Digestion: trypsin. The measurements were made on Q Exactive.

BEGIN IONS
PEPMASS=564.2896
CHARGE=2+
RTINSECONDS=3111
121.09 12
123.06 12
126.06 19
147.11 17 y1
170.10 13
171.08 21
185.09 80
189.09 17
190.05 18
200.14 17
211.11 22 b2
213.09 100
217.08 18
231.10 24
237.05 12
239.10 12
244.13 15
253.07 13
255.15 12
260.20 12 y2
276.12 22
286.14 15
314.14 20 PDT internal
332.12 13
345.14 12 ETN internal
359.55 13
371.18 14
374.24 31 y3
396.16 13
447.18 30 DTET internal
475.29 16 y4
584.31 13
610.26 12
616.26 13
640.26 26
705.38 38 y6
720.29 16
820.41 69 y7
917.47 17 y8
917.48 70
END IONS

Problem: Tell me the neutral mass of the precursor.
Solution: Subtract 1.00728 from the m/z and multiply the result by 2: 1126.565 Da.

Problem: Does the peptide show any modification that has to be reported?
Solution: Yes, this peptide carries cyclisation to pyroglutamate on the N-terminus.

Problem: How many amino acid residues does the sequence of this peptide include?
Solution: Peptide length = 10 residues.

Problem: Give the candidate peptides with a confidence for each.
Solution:
1) (pyro)-QVPDTETNIK (0.99)

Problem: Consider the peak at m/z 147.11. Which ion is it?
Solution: m/z 147.11 is assigned as y1, that is, the last residue (K), charge 1+.

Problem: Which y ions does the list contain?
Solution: y1, y2, y3, y4, y6, y7 and y8.

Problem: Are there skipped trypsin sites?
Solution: Zero.

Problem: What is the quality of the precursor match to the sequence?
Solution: The computed m/z is 564.2826; the error is therefore +12.4 ppm.